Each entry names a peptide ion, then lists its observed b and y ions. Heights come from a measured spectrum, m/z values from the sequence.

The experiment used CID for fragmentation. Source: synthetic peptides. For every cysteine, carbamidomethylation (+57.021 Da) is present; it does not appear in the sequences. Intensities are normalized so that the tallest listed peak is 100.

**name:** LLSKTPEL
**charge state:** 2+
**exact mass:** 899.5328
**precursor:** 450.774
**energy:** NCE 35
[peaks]
mz = 132.102; abundance = 2; id = y1
mz = 227.175; abundance = 26; id = b2
mz = 314.207; abundance = 2; id = b3
mz = 358.197; abundance = 3; id = y3
mz = 385.226; abundance = 6; id = b7^2
mz = 394.232; abundance = 5; id = y7^2
mz = 442.302; abundance = 100; id = b4
mz = 543.350; abundance = 3; id = b5
mz = 587.340; abundance = 2; id = y5
mz = 674.372; abundance = 83; id = y6
mz = 769.445; abundance = 8; id = b7
mz = 787.456; abundance = 3; id = y7
$$$$

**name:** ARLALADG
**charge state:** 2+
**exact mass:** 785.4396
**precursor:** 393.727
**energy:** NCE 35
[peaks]
mz = 191.066; abundance = 32; id = y2
mz = 206.637; abundance = 2; id = b4^2
mz = 228.146; abundance = 13; id = b2
mz = 262.103; abundance = 14; id = y3
mz = 263.179; abundance = 2; id = b5^2
mz = 298.698; abundance = 14; id = b6^2
mz = 341.230; abundance = 3; id = b3
mz = 356.211; abundance = 100; id = b7^2
mz = 358.208; abundance = 8; id = y7^2
mz = 375.187; abundance = 31; id = y4
mz = 412.267; abundance = 12; id = b4
mz = 446.225; abundance = 2; id = y5
mz = 525.351; abundance = 33; id = b5
mz = 559.309; abundance = 4; id = y6
mz = 596.388; abundance = 59; id = b6
mz = 711.415; abundance = 4; id = b7
$$$$

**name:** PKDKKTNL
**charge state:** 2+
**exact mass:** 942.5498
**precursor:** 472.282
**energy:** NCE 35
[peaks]
mz = 226.155; abundance = 40; id = b2
mz = 246.145; abundance = 5; id = y2
mz = 299.190; abundance = 2; id = b5^2
mz = 341.182; abundance = 33; id = b3
mz = 347.193; abundance = 7; id = y3
mz = 349.713; abundance = 3; id = b6^2
mz = 406.735; abundance = 64; id = b7^2
mz = 423.756; abundance = 43; id = y7^2
mz = 475.287; abundance = 2; id = y4
mz = 597.372; abundance = 17; id = b5
mz = 603.382; abundance = 34; id = y5
mz = 698.420; abundance = 7; id = b6
mz = 718.409; abundance = 100; id = y6
mz = 846.504; abundance = 12; id = y7
$$$$

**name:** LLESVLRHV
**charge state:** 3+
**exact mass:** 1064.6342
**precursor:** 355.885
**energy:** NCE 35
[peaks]
mz = 118.086; abundance = 1; id = y1
mz = 227.175; abundance = 18; id = b2
mz = 312.203; abundance = 2; id = y5^2
mz = 406.255; abundance = 3; id = b7^2
mz = 411.246; abundance = 26; id = y3
mz = 420.240; abundance = 100; id = y7^2
mz = 474.785; abundance = 3; id = b8^2
mz = 476.782; abundance = 44; id = y8^2
mz = 524.330; abundance = 3; id = y4
$$$$

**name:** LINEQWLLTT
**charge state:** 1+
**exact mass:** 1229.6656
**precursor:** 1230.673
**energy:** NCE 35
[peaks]
mz = 598.320; abundance = 2; id = b5
mz = 633.361; abundance = 3; id = y5
mz = 784.399; abundance = 16; id = b6
mz = 897.483; abundance = 54; id = b7
mz = 1010.567; abundance = 100; id = b8
mz = 1111.615; abundance = 94; id = b9
$$$$

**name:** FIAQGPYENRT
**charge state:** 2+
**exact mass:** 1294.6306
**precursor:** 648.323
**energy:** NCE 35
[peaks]
mz = 261.160; abundance = 23; id = b2
mz = 276.167; abundance = 4; id = y2
mz = 332.197; abundance = 10; id = b3
mz = 341.661; abundance = 1; id = y5^2
mz = 390.210; abundance = 14; id = y3
mz = 418.698; abundance = 7; id = y7^2
mz = 460.255; abundance = 16; id = b4
mz = 482.728; abundance = 12; id = y8^2
mz = 517.277; abundance = 13; id = b5
mz = 518.246; abundance = 75; id = y9^2
mz = 519.252; abundance = 10; id = y4
mz = 574.788; abundance = 15; id = y10^2
mz = 588.793; abundance = 43; id = b10^2
mz = 614.330; abundance = 2; id = b6
mz = 682.315; abundance = 2; id = y5
mz = 777.393; abundance = 4; id = b7
mz = 779.368; abundance = 49; id = y6
mz = 836.390; abundance = 100; id = y7
mz = 906.436; abundance = 7; id = b8
mz = 964.448; abundance = 26; id = y8
mz = 1020.479; abundance = 3; id = b9
mz = 1035.485; abundance = 59; id = y9
$$$$

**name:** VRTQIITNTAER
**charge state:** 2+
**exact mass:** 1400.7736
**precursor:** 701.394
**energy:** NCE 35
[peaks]
mz = 256.177; abundance = 14; id = b2
mz = 304.162; abundance = 3; id = y2
mz = 357.224; abundance = 6; id = b3
mz = 375.199; abundance = 10; id = y3
mz = 406.753; abundance = 1; id = b7^2
mz = 459.256; abundance = 4; id = y8^2
mz = 476.246; abundance = 7; id = y4
mz = 485.283; abundance = 12; id = b4
mz = 514.298; abundance = 8; id = b9^2
mz = 573.809; abundance = 12; id = y10^2
mz = 590.289; abundance = 11; id = y5
mz = 598.367; abundance = 16; id = b5
mz = 614.338; abundance = 5; id = b11^2
mz = 651.860; abundance = 11; id = y11^2
mz = 691.337; abundance = 61; id = y6
mz = 711.451; abundance = 29; id = b6
mz = 804.421; abundance = 79; id = y7
mz = 812.499; abundance = 11; id = b7
mz = 917.505; abundance = 46; id = y8
mz = 926.542; abundance = 20; id = b8
mz = 1027.589; abundance = 18; id = b9
mz = 1045.564; abundance = 22; id = y9
mz = 1098.627; abundance = 27; id = b10
mz = 1146.611; abundance = 100; id = y10
mz = 1227.669; abundance = 92; id = b11
$$$$

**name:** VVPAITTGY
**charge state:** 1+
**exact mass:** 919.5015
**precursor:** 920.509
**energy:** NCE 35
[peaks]
mz = 367.234; abundance = 1; id = b4
mz = 441.198; abundance = 2; id = y4
mz = 480.318; abundance = 10; id = b5
mz = 554.282; abundance = 4; id = y5
mz = 581.366; abundance = 8; id = b6
mz = 682.413; abundance = 11; id = b7
mz = 722.372; abundance = 100; id = y7
mz = 739.435; abundance = 24; id = b8
$$$$

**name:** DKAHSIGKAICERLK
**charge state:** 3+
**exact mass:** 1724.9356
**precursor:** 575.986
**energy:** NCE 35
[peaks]
mz = 208.653; abundance = 4; id = y3^2
mz = 226.616; abundance = 11; id = b4^2
mz = 244.129; abundance = 9; id = b2
mz = 260.197; abundance = 4; id = y2
mz = 315.166; abundance = 7; id = b3
mz = 326.674; abundance = 1; id = b6^2
mz = 353.189; abundance = 3; id = y5^2
mz = 355.185; abundance = 2; id = b7^2
mz = 409.731; abundance = 7; id = y6^2
mz = 416.298; abundance = 6; id = y3
mz = 419.233; abundance = 5; id = b8^2
mz = 445.250; abundance = 11; id = y7^2
mz = 452.225; abundance = 11; id = b4
mz = 454.751; abundance = 9; id = b9^2
mz = 509.297; abundance = 5; id = y8^2
mz = 511.293; abundance = 19; id = b10^2
mz = 537.808; abundance = 100; id = y9^2
mz = 539.257; abundance = 8; id = b5
mz = 545.341; abundance = 13; id = y4
mz = 591.308; abundance = 6; id = b11^2
mz = 594.350; abundance = 8; id = y10^2
mz = 637.866; abundance = 34; id = y11^2
mz = 652.341; abundance = 5; id = b6
mz = 655.830; abundance = 5; id = b12^2
mz = 705.371; abundance = 24; id = y5
mz = 706.396; abundance = 58; id = y12^2
mz = 709.363; abundance = 5; id = b7
mz = 733.880; abundance = 11; id = b13^2
mz = 741.914; abundance = 75; id = y13^2
mz = 790.422; abundance = 16; id = b14^2
mz = 805.962; abundance = 2; id = y14^2
mz = 818.455; abundance = 11; id = y6
mz = 837.458; abundance = 4; id = b8
mz = 889.492; abundance = 13; id = y7
mz = 908.495; abundance = 3; id = b9
mz = 1021.579; abundance = 2; id = b10
mz = 1074.609; abundance = 1; id = y9
$$$$

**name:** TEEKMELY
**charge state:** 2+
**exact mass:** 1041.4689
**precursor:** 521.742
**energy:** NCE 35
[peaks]
mz = 182.081; abundance = 46; id = y1
mz = 231.098; abundance = 24; id = b2
mz = 244.621; abundance = 1; id = b4^2
mz = 295.165; abundance = 11; id = y2
mz = 310.141; abundance = 2; id = b5^2
mz = 342.175; abundance = 2; id = y5^2
mz = 360.140; abundance = 5; id = b3
mz = 374.663; abundance = 3; id = b6^2
mz = 424.208; abundance = 2; id = y3
mz = 431.205; abundance = 55; id = b7^2
mz = 471.218; abundance = 15; id = y7^2
mz = 488.235; abundance = 32; id = b4
mz = 555.248; abundance = 4; id = y4
mz = 619.276; abundance = 5; id = b5
mz = 683.343; abundance = 8; id = y5
mz = 748.318; abundance = 15; id = b6
mz = 812.386; abundance = 63; id = y6
mz = 861.402; abundance = 100; id = b7
mz = 941.428; abundance = 1; id = y7
$$$$

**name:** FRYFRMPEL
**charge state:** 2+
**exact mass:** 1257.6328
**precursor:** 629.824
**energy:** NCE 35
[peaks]
mz = 261.145; abundance = 6; id = y2
mz = 304.177; abundance = 19; id = b2
mz = 358.197; abundance = 32; id = y3
mz = 385.708; abundance = 71; id = b5^2
mz = 451.229; abundance = 19; id = b6^2
mz = 467.240; abundance = 6; id = b3
mz = 478.239; abundance = 3; id = y7^2
mz = 489.238; abundance = 22; id = y4
mz = 499.755; abundance = 36; id = b7^2
mz = 556.289; abundance = 19; id = y8^2
mz = 564.276; abundance = 100; id = b8^2
mz = 614.309; abundance = 18; id = b4
mz = 645.339; abundance = 9; id = y5
mz = 770.410; abundance = 12; id = b5
mz = 792.407; abundance = 20; id = y6
mz = 901.450; abundance = 4; id = b6
mz = 955.471; abundance = 69; id = y7
mz = 998.503; abundance = 2; id = b7
mz = 1111.572; abundance = 6; id = y8
$$$$

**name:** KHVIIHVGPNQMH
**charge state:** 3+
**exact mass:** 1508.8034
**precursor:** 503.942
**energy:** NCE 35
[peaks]
mz = 156.077; abundance = 6; id = y1
mz = 266.161; abundance = 1; id = b2
mz = 287.117; abundance = 1; id = y2
mz = 313.639; abundance = 4; id = y5^2
mz = 342.150; abundance = 2; id = y6^2
mz = 365.230; abundance = 9; id = b3
mz = 391.684; abundance = 11; id = y7^2
mz = 414.266; abundance = 11; id = b7^2
mz = 442.777; abundance = 5; id = b8^2
mz = 460.214; abundance = 5; id = y8^2
mz = 478.314; abundance = 2; id = b4
mz = 491.303; abundance = 5; id = b9^2
mz = 516.756; abundance = 1; id = y9^2
mz = 529.219; abundance = 1; id = y4
mz = 548.325; abundance = 3; id = b10^2
mz = 573.298; abundance = 7; id = y10^2
mz = 591.398; abundance = 2; id = b5
mz = 612.354; abundance = 4; id = b11^2
mz = 622.832; abundance = 23; id = y11^2
mz = 626.271; abundance = 7; id = y5
mz = 677.874; abundance = 19; id = b12^2
mz = 683.293; abundance = 22; id = y6
mz = 691.362; abundance = 100; id = y12^2
mz = 728.457; abundance = 5; id = b6
mz = 782.361; abundance = 6; id = y7
mz = 1145.588; abundance = 1; id = y10
$$$$